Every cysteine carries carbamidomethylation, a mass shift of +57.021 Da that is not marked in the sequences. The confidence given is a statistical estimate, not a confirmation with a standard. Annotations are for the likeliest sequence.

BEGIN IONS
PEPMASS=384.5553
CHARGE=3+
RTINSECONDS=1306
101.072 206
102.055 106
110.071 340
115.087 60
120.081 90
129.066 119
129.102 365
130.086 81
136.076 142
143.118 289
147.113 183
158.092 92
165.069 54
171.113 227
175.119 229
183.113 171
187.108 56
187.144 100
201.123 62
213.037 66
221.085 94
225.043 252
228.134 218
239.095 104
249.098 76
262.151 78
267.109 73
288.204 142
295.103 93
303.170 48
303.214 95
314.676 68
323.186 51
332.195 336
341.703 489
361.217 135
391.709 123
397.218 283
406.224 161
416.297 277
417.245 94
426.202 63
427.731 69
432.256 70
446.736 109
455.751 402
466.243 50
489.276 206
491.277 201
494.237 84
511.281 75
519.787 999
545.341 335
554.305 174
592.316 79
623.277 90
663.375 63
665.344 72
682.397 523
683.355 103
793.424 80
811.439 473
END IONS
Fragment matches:
147.113  y1
303.214  y2
416.297  y3
545.341  y4
811.439  y6
406.224  y6 2+
129.102  y1-H2O
130.086  y1-NH3
793.424  y6-H2O
397.218  y6-H2O 2+
101.072  a1
102.055  immonium E
110.071  immonium H
Candidates, best first: {"QLVHEELRK": "50%", "QLVEHELRK": "45%"}
The order of two neighbouring residues is in doubt.
Neutral mass: 1150.644 Da

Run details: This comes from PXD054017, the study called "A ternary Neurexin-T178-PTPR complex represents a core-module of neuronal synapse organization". Species in the dataset: Mus musculus and Rattus norvegicus. The peptides result from digestion with trypsin.